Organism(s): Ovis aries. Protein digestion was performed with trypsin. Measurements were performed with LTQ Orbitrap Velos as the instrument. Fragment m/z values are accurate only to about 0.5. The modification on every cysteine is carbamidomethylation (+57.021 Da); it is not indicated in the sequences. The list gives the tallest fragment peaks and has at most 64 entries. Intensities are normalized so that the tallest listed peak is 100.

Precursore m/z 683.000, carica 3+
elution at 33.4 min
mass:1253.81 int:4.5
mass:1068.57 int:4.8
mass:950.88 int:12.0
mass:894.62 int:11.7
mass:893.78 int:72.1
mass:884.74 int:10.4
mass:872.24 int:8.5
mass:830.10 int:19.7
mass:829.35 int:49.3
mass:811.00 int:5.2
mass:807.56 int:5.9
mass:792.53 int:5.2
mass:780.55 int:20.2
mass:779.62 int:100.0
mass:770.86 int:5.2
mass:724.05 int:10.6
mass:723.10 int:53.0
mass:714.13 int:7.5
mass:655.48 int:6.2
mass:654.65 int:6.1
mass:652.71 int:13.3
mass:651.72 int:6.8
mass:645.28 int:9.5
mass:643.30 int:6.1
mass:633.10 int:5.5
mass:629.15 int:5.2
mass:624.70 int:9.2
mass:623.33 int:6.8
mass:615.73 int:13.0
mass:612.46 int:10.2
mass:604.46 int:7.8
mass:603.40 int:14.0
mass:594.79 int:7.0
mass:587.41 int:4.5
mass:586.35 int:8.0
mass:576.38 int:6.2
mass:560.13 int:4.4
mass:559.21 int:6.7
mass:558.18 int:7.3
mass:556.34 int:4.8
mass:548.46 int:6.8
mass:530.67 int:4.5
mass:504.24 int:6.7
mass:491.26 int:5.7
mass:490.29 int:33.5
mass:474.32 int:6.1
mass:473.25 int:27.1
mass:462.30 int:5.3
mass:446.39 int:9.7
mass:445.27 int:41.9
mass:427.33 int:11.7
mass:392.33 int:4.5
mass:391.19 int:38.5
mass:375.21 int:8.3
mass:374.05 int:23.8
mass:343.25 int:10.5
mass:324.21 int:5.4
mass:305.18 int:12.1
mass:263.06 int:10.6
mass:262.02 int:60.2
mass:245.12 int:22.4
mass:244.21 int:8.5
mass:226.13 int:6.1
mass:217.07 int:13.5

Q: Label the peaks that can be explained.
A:
y_3 +TGK: 305.18
y_5 +KD: 548.46
y_13^2: 723.10
y_14^2 +I: 779.62
y_15^2 +V: 829.35
y_16^2 +E: 893.78
b_2 +FN: 262.02
b_3 +E: 391.19
b_4 +V: 490.29
b_5 +I: 603.40
b_15^2: 872.24
y_6-18: 645.28
b_2-18: 244.21
b_2-17: 245.12
b_4-17: 473.25
b_5-17: 586.35
a_4: 462.30
y_11^2 or b_16^3: 615.73
b_17^2 or y_17^2: 950.88
b_3 isotope: 392.33
b_4 isotope: 491.26

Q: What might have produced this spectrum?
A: FNEVITNPQGHFDKDTGK, probability 99%

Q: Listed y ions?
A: y3, y5, y13, y14, y15 and y16.

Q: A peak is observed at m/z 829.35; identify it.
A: The annotation at m/z 829.35 is y_15^2, which stands for the last 15 residues (VITNPQGHFDKDTGK), charge 2+.